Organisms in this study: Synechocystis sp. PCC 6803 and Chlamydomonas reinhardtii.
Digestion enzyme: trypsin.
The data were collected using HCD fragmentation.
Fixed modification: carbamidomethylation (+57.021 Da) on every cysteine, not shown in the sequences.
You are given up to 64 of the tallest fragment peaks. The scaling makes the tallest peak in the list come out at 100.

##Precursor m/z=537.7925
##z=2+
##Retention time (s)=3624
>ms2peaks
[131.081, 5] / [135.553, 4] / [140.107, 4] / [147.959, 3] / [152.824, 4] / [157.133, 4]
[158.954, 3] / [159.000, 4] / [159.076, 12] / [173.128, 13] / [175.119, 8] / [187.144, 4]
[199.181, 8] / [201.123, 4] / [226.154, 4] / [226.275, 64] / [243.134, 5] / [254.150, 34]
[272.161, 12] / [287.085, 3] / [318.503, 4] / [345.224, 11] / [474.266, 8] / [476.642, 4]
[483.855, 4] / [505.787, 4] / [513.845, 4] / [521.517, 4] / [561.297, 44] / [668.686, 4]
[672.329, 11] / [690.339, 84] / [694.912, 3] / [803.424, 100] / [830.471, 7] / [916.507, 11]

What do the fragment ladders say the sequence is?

The 2+ precursor at m/z 537.7925 corresponds to a neutral mass of 1073.570 Da.

y ions in order from the C-terminus, measured from water plus a proton (19.018):
y1 175.119: +156.101 = R
y3 345.224: +170.105 = a gap, perhaps A + V, or G + L/I
y4 474.266: +129.042 = E
y5 561.297: +87.031 = S
y6 690.339: +129.042 = E
y7 803.424: +113.085 = L/I
y8 916.507: +113.083 = L/I
Subtract the last y ion from the whole peptide (MH+): 158.07 = a gap, perhaps A + S, or G + T

In the b series, reading runs from the N-terminus and begins at a proton (1.007):
b2 159.076: +158.069 = a gap, perhaps A + S, or G + T
b3 272.161: +113.085 = L/I

Combined: <158.069>LLESE<170.105>R. These steps give only the mass of each gap. L is written for L/I.

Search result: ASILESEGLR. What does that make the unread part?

Gap 158.069 -> AS (158.069)
Gap 170.105 -> GL (170.106)
Whole peptide: calculated 1073.572 Da, measured 1073.570.

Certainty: 99%
Annotation:
803.42	y(7)
690.34	y(6)
561.30	y(5)
254.15	b(3)-H2O
173.13	internal SI-CO
272.16	b(3)
159.08	b(2)
345.22	y(3)
916.51	y(8)
672.33	y(6)-H2O
175.12	y(1)
474.27	y(4)
131.08	a(2)
243.13	internal LE
201.12	internal SI